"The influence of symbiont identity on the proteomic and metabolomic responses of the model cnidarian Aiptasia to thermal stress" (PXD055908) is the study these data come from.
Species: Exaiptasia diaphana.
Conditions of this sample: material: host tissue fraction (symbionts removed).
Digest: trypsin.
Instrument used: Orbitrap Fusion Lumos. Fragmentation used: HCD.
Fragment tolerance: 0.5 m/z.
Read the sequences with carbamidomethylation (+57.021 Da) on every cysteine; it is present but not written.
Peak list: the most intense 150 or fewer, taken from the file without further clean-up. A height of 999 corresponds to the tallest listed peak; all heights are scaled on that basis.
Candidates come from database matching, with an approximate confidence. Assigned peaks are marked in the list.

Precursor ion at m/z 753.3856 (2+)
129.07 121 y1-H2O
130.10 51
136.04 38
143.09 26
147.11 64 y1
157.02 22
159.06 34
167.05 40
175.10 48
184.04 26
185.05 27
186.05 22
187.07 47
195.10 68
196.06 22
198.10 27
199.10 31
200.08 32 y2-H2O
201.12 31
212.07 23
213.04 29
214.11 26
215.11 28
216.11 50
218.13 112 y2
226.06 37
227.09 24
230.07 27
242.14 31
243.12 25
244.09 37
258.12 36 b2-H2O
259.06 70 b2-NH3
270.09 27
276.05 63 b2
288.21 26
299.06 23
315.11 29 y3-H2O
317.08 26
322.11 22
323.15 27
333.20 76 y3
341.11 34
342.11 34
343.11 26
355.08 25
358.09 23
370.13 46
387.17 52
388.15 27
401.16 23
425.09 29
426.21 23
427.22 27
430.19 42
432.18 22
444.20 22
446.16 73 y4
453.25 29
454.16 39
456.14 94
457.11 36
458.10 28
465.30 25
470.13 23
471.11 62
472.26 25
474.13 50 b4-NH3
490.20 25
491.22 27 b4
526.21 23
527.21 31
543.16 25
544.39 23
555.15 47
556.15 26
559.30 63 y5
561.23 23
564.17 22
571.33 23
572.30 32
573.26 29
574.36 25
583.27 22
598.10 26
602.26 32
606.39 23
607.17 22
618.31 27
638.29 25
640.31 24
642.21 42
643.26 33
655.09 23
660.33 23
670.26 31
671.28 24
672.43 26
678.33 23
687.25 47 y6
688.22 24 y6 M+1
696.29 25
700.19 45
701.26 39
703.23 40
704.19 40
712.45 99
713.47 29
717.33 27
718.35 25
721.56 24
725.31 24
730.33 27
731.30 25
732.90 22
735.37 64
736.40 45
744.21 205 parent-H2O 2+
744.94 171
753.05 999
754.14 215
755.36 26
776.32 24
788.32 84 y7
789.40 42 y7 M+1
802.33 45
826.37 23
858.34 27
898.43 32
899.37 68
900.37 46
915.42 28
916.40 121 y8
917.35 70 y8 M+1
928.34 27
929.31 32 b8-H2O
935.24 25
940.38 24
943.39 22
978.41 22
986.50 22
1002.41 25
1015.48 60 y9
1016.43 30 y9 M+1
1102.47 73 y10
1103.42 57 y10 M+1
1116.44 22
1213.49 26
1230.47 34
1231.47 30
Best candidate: QM(+15.99)QSVQTQLLDAK
Assignment confidence: very high
Other contenders: -
Intensity explained: 24%
Backbone bonds with an ion: 11 of 12
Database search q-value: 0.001
Measured neutral mass: 1504.757 Da